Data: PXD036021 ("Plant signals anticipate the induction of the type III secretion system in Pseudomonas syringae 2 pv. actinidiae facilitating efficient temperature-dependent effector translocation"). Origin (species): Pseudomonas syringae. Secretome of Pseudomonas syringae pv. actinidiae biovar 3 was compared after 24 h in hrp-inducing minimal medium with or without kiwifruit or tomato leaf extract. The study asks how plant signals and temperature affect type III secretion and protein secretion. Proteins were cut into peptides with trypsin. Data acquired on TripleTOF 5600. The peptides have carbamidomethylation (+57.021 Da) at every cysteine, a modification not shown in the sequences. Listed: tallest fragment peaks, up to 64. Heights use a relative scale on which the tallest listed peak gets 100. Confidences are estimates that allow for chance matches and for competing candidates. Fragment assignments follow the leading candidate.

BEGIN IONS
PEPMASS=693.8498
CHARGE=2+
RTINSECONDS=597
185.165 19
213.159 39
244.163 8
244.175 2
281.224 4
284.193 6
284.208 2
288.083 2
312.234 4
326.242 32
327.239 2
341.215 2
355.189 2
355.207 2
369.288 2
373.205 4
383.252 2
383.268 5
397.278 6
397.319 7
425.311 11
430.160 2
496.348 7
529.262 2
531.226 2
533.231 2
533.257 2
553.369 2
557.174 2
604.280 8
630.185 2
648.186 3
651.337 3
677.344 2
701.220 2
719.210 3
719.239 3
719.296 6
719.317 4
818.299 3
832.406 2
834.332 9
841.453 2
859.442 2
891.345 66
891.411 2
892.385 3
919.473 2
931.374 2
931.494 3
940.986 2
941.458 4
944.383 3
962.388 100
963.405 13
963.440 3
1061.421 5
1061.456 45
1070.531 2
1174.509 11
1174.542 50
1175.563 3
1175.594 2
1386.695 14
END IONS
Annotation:
y(2) +PK 244.163
y(3) +E 373.205
y(4) +C 533.231
y(5) +A 604.280
y(6) +D 719.296
y(7) +D 834.332
y(8) +G 891.345
y(9) +A 962.388
y(10) +V 1061.456
y(10)++ 531.226
y(11) +L 1174.542
b(2) +IV 213.159
b(3) +L 326.242
b(4) +V 425.311
b(5) +A 496.348
b(6) +G 553.369
y(9)-H2O 944.383
a(2) 185.165
a(4) 397.319
precursor 1386.695
internal-GDD 288.083
internal-LVAG 341.215
Interpretation: IVLVAGDDACEPK, 99%
Calculated mass: 1385.6861 Da; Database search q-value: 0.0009; Order not fixed by the main ion series: I1-V2, P12-K13